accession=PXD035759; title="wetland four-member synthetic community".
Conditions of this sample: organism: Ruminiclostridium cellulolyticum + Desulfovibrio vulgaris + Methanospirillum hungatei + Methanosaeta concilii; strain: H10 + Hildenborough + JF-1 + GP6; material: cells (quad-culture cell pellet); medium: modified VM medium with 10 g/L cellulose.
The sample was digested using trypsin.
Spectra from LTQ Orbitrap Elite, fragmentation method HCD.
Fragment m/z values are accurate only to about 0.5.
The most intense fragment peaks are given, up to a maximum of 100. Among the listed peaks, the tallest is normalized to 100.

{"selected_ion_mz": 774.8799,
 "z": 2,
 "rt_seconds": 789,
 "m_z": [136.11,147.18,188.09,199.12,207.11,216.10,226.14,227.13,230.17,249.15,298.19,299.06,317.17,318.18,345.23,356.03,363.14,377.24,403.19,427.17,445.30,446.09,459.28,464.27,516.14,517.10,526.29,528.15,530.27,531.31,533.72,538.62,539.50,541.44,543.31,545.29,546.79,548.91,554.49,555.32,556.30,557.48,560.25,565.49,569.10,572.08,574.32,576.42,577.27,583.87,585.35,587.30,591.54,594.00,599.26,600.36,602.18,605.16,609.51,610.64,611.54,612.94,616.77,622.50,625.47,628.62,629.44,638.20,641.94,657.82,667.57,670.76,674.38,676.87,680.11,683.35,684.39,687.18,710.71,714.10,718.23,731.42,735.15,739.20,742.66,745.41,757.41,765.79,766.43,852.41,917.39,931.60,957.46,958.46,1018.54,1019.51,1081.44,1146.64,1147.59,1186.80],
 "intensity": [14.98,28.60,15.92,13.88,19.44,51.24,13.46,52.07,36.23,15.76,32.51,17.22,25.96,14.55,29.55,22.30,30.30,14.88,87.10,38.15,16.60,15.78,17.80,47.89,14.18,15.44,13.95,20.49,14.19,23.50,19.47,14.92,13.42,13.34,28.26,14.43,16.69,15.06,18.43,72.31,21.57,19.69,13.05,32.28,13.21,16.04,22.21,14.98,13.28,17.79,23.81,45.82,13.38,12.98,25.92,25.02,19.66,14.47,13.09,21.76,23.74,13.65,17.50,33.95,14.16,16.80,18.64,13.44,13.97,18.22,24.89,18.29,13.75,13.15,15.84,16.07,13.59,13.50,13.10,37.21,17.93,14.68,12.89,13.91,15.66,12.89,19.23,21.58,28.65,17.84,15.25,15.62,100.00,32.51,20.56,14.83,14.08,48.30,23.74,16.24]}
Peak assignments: 403.19 -> y(4), 531.31 -> y(5) +K, 602.18 -> y(6) +A, 731.42 -> y(7) +E, 957.46 -> y(9) +PE, 543.31 -> y(10) 2+ +K, 594.00 -> y(11) 2+ +T, 667.57 -> y(12) 2+ +F, 216.10 -> b(2) +NT, 363.14 -> b(3) +F, 464.27 -> b(4) +T, 1018.54 -> b(9), 1146.64 -> b(10) +K, 622.50 -> b(11) 2+ +P, 199.12 -> b(2)-NH3, 345.23 -> b(3)-H2O, 574.32 -> b(5)-H2O, 188.09 -> a(2), 765.79 -> precursor-H2O 2+, 958.46 -> y(9) iso1, 1019.51 -> b(9) iso1, 1147.59 -> b(10) iso1
Candidate sequences:
1. NTFTKPEEAKPEAS	high
Modified residues: none; Calculated mass: 1547.7468 Da; Precursor error: -1.0 ppm; Share of listed intensity explained: 32%; Bond coverage: 9 of 13; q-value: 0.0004; Protein's organism: Methanothrix soehngenii; Measured neutral mass: 1547.745 Da; Order not shown by the fragments: N1-T2, P6-E7, E12-S14